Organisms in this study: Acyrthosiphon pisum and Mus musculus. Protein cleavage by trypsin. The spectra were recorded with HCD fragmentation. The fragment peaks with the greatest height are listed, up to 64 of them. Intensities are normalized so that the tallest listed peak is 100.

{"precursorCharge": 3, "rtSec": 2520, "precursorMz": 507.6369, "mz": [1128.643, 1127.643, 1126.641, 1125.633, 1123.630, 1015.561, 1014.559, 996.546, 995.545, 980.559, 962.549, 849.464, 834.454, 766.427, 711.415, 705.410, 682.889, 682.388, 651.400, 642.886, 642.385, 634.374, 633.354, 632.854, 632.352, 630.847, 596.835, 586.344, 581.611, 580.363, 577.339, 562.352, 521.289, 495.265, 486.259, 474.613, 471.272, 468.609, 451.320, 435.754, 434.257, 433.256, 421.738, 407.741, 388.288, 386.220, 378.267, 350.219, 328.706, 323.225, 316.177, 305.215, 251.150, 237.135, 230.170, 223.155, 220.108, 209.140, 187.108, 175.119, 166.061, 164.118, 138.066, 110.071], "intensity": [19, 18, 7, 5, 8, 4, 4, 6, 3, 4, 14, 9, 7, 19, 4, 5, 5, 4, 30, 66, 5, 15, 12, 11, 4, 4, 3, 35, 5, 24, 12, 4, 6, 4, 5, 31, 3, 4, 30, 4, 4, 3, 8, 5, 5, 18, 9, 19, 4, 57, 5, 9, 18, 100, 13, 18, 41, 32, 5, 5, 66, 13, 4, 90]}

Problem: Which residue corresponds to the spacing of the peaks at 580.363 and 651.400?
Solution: The residue mass of alanine (A) is 71.037, which matches the gap of 71.037.

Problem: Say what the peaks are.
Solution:
110.071: imm(H)
305.215: whole tag
435.754: b(5)²⁺
451.320: y(1)
471.272: b(6)²⁺
562.352: y(2)-H2O
580.363: y(2)
634.374: y(3)-NH3
651.400: y(3)
766.427: y(4)
849.464: y(5)-H2O
962.549: y(6)-H2O
980.559: y(6)

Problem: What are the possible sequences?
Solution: [+304.2071]-VHLTDAEK[+304.2071]
P(correct): 99%

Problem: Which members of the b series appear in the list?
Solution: b5 and b6.

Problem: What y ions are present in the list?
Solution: y1, y2, y3, y4 and y6.